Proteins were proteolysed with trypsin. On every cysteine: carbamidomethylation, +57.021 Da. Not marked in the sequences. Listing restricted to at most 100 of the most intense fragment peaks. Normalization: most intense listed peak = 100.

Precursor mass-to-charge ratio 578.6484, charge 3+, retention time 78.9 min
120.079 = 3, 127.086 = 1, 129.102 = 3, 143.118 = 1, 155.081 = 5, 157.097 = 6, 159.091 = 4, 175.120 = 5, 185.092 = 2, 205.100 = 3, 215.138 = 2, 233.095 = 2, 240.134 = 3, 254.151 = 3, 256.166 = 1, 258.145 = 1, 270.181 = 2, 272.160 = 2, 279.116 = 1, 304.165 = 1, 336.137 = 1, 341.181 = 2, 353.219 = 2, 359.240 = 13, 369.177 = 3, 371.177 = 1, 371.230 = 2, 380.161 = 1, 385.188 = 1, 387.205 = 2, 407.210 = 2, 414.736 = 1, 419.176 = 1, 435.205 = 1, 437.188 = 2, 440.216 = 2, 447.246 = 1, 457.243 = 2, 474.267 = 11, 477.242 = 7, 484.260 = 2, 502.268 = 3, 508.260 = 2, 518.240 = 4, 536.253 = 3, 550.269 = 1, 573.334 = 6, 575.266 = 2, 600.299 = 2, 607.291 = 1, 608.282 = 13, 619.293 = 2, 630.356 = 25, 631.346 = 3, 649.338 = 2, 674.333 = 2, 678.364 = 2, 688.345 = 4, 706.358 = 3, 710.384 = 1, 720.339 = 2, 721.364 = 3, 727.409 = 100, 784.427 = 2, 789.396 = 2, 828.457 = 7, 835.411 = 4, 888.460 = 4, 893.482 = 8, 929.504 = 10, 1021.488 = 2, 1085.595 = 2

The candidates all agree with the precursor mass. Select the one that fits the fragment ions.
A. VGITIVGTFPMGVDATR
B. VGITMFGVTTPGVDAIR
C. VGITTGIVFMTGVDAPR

The answer is B. b and y ions with a match: 4 for A, 16 for B and 4 for C.

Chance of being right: 0.99
Ions assigned: immonium F 120.079 | int(PG-CO) 127.086 | a2 129.102 | int(PG) 155.081 | b2 157.097 | y1 175.120 | int(TM-CO) 205.100 | int(IT) 215.138 | int(TM) 233.095 | int(GVT-H2O) 240.134 | int(PGV) 254.151 | int(GVT) 258.145 | b3 270.181 | int(GIT) 272.160 | int(MF) 279.116 | int(FGV) 304.165 | int(MFG) 336.137 | b4-H2O 353.219 | y3 359.240 | int(PGVD) 369.177 | b4 371.230 | int(TMF) 380.161 | y8 2+ 414.736 | int(MFGV) 435.205 | int(TMFG) 437.188 | int(PGVDA) 440.216 | y4-NH3 457.243 | y4 474.267 | b5-H2O 484.260 | b5 502.268 | y5 573.334 | y6 630.356 | b6 649.338 | a7 678.364 | b7-H2O 688.345 | b7 706.358 | y7-NH3 710.384 | y7 727.409 | y8 828.457 | b9-H2O 888.460 | y9 929.504 | y11 1085.595